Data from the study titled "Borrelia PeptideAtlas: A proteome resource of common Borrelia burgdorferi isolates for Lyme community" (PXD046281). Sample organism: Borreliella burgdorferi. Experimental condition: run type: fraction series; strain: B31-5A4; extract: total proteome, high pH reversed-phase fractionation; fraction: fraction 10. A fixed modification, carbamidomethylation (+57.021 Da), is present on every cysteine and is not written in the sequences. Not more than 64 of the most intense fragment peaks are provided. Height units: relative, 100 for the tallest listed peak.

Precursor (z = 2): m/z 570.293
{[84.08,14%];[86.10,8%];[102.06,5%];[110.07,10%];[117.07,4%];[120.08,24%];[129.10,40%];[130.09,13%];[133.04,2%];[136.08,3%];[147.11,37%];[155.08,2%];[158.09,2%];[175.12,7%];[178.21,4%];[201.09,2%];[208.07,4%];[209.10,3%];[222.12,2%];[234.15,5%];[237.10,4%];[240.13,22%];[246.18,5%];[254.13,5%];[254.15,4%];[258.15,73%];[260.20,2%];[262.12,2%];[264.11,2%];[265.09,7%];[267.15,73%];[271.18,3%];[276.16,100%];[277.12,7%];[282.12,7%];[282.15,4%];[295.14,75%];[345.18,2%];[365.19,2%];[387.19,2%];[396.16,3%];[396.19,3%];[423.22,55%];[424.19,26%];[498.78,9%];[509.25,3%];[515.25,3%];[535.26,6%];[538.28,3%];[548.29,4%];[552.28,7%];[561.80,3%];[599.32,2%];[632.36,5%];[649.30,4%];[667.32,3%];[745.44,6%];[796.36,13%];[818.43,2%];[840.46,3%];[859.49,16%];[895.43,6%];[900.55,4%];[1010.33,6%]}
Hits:
* S[+79.9663]LNIKN[+0.9840]LEK [99%]
Formula: C46H83N12O19P
Bond coverage: 5 of 8
Labelled peaks: immonium K-NH3 = 84.08; immonium L/I = 86.10; immonium E = 102.06; y1-H2O+ = 129.10; y1-NH3+ = 130.09; y1+ = 147.11; y2-H2O+ = 258.15; y2+ = 276.16; y5+ = 632.36; y6+ = 745.44; y7+ = 859.49